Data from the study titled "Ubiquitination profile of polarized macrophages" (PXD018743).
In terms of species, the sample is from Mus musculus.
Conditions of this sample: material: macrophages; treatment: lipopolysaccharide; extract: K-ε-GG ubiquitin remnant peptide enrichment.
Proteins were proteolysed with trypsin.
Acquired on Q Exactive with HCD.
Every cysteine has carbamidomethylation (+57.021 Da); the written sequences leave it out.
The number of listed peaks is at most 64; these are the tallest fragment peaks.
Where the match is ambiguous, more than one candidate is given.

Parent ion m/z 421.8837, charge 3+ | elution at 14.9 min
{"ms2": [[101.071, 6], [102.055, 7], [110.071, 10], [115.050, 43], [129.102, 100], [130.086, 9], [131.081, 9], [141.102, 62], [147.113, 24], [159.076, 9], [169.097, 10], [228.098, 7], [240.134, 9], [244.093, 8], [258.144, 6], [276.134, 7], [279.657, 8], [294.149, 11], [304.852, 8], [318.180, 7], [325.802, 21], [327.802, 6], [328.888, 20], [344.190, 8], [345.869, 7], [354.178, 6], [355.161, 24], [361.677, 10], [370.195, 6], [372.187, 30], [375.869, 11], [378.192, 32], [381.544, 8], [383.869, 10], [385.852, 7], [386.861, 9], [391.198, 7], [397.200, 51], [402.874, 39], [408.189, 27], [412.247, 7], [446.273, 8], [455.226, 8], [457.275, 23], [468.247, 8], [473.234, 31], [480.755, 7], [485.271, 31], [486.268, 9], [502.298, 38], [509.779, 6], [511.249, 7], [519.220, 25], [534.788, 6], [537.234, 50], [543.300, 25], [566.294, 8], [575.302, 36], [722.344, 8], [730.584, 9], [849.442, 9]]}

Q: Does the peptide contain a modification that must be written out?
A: Yes. Mods: a diglycine remnant of ubiquitin on K5 and oxidation on M8.

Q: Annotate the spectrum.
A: {"147.113": "y1 +K", "294.149": "y2 +M(+15.99)", "408.189": "y3 +N", "537.234": "y4 +E", "258.144": "b2 +KE", "372.187": "b3 +N", "485.271": "b4 +I", "129.102": "y1-H2O", "130.086": "y1-NH3", "473.234": "y4-CH4SO", "519.220": "y4-H2O", "240.134": "b2-H2O", "354.178": "b3-H2O", "355.161": "b3-NH3", "468.247": "b4-NH3", "344.190": "a3", "457.275": "a4", "102.055": "E immonium"}

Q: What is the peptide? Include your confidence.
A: {"KENIK(+114.04)ENM(+15.99)K": "near certain"}

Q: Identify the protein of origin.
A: Cytosolic phospholipase A2 (Pla2g4a, P47713), residues 162 to 170.

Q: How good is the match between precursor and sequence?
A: Calculated m/z 421.8836 implies an error of +0.3 ppm.